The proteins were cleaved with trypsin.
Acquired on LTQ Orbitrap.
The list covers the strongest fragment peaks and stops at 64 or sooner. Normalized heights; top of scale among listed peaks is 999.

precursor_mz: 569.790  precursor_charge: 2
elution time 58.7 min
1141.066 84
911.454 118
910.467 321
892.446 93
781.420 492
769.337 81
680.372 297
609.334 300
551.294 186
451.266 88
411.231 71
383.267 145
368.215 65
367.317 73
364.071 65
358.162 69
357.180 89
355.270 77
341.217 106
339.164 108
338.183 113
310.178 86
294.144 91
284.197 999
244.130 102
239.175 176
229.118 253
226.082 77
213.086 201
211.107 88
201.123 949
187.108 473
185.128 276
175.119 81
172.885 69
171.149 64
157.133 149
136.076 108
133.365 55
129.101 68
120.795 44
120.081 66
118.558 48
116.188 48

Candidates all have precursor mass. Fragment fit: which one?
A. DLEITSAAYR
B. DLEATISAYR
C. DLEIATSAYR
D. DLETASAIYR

Answer: D

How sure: 0.99
Explained peaks: immonium Y at 136.076; AI-CO internal at 157.133; y1 at 175.119; AI internal at 185.128; a2 at 201.123; b2-H2O at 211.107; b2 at 229.118; y2 at 338.183; b3 at 358.162; y3 at 451.266; y5 at 609.334; y6 at 680.372; y7 at 781.420; y8-H2O at 892.446; y8 at 910.467